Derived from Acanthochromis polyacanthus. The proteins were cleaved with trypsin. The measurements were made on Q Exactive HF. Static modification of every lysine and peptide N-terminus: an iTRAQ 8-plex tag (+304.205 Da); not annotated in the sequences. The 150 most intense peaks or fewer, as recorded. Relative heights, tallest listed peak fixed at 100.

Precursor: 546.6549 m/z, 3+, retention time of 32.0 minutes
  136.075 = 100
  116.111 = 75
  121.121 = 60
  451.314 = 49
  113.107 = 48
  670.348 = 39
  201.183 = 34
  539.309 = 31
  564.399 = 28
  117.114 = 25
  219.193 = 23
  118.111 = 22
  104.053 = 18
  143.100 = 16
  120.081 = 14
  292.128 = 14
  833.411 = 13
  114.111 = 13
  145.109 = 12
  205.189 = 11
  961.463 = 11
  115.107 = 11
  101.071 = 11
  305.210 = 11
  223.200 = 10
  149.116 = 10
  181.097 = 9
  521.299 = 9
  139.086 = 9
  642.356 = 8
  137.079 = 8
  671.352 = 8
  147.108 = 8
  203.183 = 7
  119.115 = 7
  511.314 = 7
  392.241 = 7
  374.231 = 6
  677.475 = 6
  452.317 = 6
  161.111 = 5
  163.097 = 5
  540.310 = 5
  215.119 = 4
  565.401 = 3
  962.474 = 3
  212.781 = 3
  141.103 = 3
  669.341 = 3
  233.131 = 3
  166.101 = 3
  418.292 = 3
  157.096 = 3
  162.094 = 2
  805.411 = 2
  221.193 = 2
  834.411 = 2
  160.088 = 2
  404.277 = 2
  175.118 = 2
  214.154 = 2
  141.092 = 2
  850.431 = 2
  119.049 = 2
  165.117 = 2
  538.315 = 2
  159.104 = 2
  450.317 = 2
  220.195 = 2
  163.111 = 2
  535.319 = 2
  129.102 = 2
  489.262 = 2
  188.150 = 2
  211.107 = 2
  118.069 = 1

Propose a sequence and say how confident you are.
SFMYQLLK [0.99]

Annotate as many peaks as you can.
101.071 immonium Q
104.053 immonium M
113.107 reporter ion
114.111 reporter ion
115.107 reporter ion
116.111 reporter ion
117.114 reporter ion
118.111 reporter ion
119.115 reporter ion
121.121 reporter ion
136.075 immonium Y
137.079 immonium Y iso1
292.128 internal YQ
305.210 intact tag
392.241 b1
451.314 y1
452.317 y1 iso1
511.314 a2
521.299 b2-H2O
539.309 b2
540.310 b2 iso1
564.399 y2
565.401 y2 iso1
642.356 a3
670.348 b3
671.352 b3 iso1
677.475 y3
805.411 a4
833.411 b4
834.411 b4 iso1
961.463 b5
962.474 b5 iso1